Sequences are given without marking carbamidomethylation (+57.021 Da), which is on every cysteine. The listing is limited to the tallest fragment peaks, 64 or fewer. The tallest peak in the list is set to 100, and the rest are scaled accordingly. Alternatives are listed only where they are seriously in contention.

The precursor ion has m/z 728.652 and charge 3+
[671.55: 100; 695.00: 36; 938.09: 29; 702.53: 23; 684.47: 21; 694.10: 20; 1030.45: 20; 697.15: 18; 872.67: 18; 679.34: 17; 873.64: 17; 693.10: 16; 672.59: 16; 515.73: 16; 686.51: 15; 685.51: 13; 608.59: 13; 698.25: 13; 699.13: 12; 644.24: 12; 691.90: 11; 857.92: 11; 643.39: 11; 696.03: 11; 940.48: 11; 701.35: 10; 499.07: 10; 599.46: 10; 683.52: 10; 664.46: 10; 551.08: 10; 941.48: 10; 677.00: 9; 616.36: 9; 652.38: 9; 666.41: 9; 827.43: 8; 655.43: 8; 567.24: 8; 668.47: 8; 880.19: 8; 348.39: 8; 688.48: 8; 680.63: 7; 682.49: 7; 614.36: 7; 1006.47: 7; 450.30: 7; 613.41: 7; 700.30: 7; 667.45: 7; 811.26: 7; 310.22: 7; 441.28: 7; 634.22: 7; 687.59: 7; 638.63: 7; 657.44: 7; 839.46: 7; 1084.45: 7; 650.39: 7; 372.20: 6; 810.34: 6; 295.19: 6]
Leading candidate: TAHMCLLAADCEDEEYKK
ID confidence: near certain
Mods: only the fixed ones | Formula: C90H142N24O33S3 | Intensity explained: 36% | Bonds covered: 11 of 17 | Observed mass: 2182.934 Da
What each peak is: y4 at 567.24, y6 +DE at 811.26, y7 +E at 940.48, y9++ +DC at 608.59, y10++ +A at 644.24, y14++ at 872.67, y15++ +M at 938.09, y16++ +H at 1006.47, y16+++ at 671.55, y17+++ +A at 695.00, b3 +TAH at 310.22, b4 +M at 441.28, b7 +CLL at 827.43, b10 +AAD at 1084.45, y11++ or y5-NH3 at 679.34

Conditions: The sample was taken from Trypanosoma cruzi Dm28c. Sample details: strain: Dm28c; genotype: wild type. The digestion used trypsin. Measured on LTQ Orbitrap XL ETD. MS2 resolution: low (0.5 m/z tolerance).